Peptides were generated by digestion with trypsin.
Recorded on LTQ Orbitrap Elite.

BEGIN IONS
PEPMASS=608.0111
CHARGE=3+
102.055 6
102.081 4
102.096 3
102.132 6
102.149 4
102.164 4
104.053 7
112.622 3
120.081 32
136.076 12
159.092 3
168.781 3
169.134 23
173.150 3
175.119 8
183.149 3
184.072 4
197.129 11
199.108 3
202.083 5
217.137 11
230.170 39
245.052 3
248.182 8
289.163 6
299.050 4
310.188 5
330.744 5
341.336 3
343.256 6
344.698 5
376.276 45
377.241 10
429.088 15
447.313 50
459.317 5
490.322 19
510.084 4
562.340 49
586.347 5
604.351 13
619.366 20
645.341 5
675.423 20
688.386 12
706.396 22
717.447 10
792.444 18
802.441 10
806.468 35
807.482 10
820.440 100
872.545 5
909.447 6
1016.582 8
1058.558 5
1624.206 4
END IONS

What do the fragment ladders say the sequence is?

A precursor at m/z 608.0111 with charge 3+ means a neutral mass of 1821.011 Da.

y series read C-terminus first; origin at water plus a proton (19.018):
y1 376.276: +357.258 = K(+229.16)
y2 447.313: +71.037 = A
y3 562.340: +115.027 = D
y4 675.423: +113.083 = L/I
y5 806.468: +131.045 = M
From the last y ion up to MH+: 1015.55 = a gap, not read here

b series, read from the N-terminus, starting from a proton (1.007):
b1 377.241: +376.234 = F with the terminal +229.16
b2 490.322: +113.081 = L/I
b3 619.366: +129.044 = E
b4 706.396: +87.030 = S
b5 820.440: +114.044 = N

The complement of y 806.468 lies 196.12 from b 820.440: a gap consistent with P + V

Partial sequence: [+229.1629]-FLESN{196.12}MLDAK[+229.1629]. Leu and Ile weigh the same, so both are written L.

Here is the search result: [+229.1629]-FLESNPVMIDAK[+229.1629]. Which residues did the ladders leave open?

196.12 = PV (calculated 196.121)
Calculated mass 1821.011 Da; observed 1821.011 Da.

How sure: very high
Assignments:
376.28	y1
447.31	y2
562.34	y3
675.42	y4
806.47	y5
377.24	b1
490.32	b2
619.37	b3
706.40	b4
820.44	b5
688.39	b4-H2O
792.44	a5
169.13	PV-CO internal
184.07	SN-H2O internal
197.13	PV internal
202.08	SN internal
102.06	E immonium
104.05	M immonium
120.08	F immonium
230.17	tag ion